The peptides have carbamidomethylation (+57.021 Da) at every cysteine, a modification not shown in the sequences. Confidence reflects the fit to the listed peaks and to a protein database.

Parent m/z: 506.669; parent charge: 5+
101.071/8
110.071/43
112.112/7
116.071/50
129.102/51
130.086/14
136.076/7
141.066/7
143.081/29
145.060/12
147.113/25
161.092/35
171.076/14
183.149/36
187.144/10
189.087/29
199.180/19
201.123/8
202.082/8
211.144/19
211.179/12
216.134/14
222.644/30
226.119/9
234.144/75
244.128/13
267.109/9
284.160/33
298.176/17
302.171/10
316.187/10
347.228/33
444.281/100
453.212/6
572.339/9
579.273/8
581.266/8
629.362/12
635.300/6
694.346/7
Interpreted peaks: 147.113 = y1 +K, 234.144 = y2 +S, 347.228 = y3 +L, 444.281 = y4 +P, 222.644 = y4 2+, 572.339 = y6 +GA, 629.362 = y7 +G, 189.087 = b2 +ST, 302.171 = b3 +L, 129.102 = y1-H2O, 130.086 = y1-NH3, 216.134 = y2-H2O, 171.076 = b2-H2O, 284.160 = b3-H2O, 161.092 = a2, 145.060 = internal SG, 183.149 = internal PL-CO, 201.123 = internal LS, 202.082 = internal SN, 211.144 = internal PL, 226.119 = internal GAP, 244.128 = internal DK, 267.109 = internal HE, 298.176 = internal PLS, 110.071 = Imm-H, 136.076 = Imm-Y
First choice: STLIDKYDLSNLHEIASGGAPLSK (confidence 90%)
Mods: none; Elemental formula: C111H181N29O38; Monoisotopic mass: 2528.3122 Da; Intensity explained: 78%; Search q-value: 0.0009; Measured neutral mass: 2528.309 Da

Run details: Protein cleavage by trypsin. Instrument: Q Exactive (fragmentation by HCD).